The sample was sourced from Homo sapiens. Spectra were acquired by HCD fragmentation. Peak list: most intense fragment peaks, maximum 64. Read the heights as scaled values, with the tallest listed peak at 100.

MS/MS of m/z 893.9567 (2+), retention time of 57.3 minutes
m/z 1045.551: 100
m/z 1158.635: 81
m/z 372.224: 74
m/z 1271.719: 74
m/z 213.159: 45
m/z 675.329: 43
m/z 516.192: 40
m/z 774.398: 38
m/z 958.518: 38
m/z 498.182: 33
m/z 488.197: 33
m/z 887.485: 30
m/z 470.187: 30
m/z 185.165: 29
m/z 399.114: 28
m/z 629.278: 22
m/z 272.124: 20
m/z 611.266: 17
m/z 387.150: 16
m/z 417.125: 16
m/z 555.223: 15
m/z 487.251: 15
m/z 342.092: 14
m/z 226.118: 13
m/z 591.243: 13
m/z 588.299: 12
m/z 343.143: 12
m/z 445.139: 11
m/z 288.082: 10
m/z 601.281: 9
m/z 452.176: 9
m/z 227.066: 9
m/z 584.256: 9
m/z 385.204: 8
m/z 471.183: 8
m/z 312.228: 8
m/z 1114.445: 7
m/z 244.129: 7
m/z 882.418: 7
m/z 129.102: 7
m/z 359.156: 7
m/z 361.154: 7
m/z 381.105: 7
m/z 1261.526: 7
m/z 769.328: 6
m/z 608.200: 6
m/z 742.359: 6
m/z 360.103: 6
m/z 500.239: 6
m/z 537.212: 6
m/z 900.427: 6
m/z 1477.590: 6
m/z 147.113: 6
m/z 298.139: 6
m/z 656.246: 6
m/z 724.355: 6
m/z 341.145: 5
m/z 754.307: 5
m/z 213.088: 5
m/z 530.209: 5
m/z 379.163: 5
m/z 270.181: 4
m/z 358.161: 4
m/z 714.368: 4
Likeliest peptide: EDDGVILSAIVSTDPQK, probability 99%
Chemical formula: C76H127N19O30 | Precursor error: -0.4 ppm | Explained intensity: 81% | Bonds covered: 13 of 16 | Source protein: Beta,beta-carotene 15,15'-dioxygenase (BCO1, Q9HAY6) | Residues: 469-485 | Organism: Homo sapiens | Observed mass: 1785.899 Da | Order not fixed by the main ion series: E1-D3, P15-Q16
Peaks accounted for:
m/z 1045.551: 100 (y(10))
m/z 1158.635: 81 (y(11))
m/z 372.224: 74 (y(3))
m/z 1271.719: 74 (y(12))
m/z 213.159: 45 (internal VI)
m/z 675.329: 43 (y(6))
m/z 516.192: 40 (b(5))
m/z 774.398: 38 (y(7))
m/z 958.518: 38 (y(9))
m/z 498.182: 33 (b(5)-H2O)
m/z 488.197: 33 (a(5))
m/z 887.485: 30 (y(8))
m/z 470.187: 30 (none)
m/z 185.165: 29 (internal VI-CO)
m/z 399.114: 28 (b(4)-H2O)
m/z 629.278: 22 (b(6))
m/z 272.124: 20 (internal DGV)
m/z 611.266: 17 (b(6)-H2O)
m/z 387.150: 16 (internal DDGV)
m/z 417.125: 16 (b(4))
m/z 555.223: 15 (none)
m/z 487.251: 15 (y(4))
m/z 342.092: 14 (b(3)-H2O)
m/z 226.118: 13 (internal PQ)
m/z 591.243: 13 (none)
m/z 588.299: 12 (y(5))
m/z 343.143: 12 (none)
m/z 445.139: 11 (none)
m/z 288.082: 10 (internal DDG)
m/z 601.281: 9 (a(6))
m/z 452.176: 9 (none)
m/z 227.066: 9 (b(2)-H2O)
m/z 584.256: 9 (none)
m/z 385.204: 8 (internal DGVI)
m/z 471.183: 8 (none)
m/z 312.228: 8 (none)
m/z 1114.445: 7 (none)
m/z 244.129: 7 (none)
m/z 882.418: 7 (b(9)-H2O)
m/z 129.102: 7 (y(1)-H2O)
m/z 359.156: 7 (none)
m/z 361.154: 7 (none)
m/z 381.105: 7 (none)
m/z 1261.526: 7 (none)
m/z 769.328: 6 (none)
m/z 608.200: 6 (none)
m/z 742.359: 6 (b(7))
m/z 360.103: 6 (b(3))
m/z 500.239: 6 (none)
m/z 537.212: 6 (none)
m/z 900.427: 6 (b(9))
m/z 1477.590: 6 (none)
m/z 147.113: 6 (y(1))
m/z 298.139: 6 (none)
m/z 656.246: 6 (none)
m/z 724.355: 6 (b(7)-H2O)
m/z 341.145: 5 (internal DPQ)
m/z 754.307: 5 (none)
m/z 213.088: 5 (internal DP)
m/z 530.209: 5 (none)
m/z 379.163: 5 (none)
m/z 270.181: 4 (internal GVI)
m/z 358.161: 4 (none)
m/z 714.368: 4 (a(7))